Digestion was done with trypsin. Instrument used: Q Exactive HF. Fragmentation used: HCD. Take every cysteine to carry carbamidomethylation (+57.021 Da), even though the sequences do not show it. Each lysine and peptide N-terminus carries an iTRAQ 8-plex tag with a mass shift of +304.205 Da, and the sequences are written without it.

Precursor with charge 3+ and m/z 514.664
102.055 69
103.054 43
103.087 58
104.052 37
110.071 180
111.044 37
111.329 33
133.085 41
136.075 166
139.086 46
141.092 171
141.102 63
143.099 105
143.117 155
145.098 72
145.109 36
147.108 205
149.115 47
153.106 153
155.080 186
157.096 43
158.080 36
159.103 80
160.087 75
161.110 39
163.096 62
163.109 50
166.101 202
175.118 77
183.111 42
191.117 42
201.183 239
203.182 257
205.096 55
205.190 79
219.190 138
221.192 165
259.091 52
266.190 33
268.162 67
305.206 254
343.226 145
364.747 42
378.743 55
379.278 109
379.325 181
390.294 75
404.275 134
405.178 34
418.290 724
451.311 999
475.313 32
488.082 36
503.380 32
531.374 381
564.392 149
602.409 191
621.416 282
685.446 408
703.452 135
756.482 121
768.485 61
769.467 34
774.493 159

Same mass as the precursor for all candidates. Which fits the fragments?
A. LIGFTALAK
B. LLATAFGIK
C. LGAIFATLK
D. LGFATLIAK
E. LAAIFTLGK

Answer: B
b and y ions matched to peaks: 3 for A, 9 for B, 4 for C, 3 for D and 3 for E.

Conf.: 0.99
Fragment matches:
  451.31 y1
  564.39 y2
  621.42 y3
  768.49 y4
  418.29 b1
  531.37 b2
  602.41 b3
  703.45 b4
  774.49 b5
  685.45 b4-18
  756.48 b5-18
  390.29 a1
  503.38 a2
  305.21 tag ion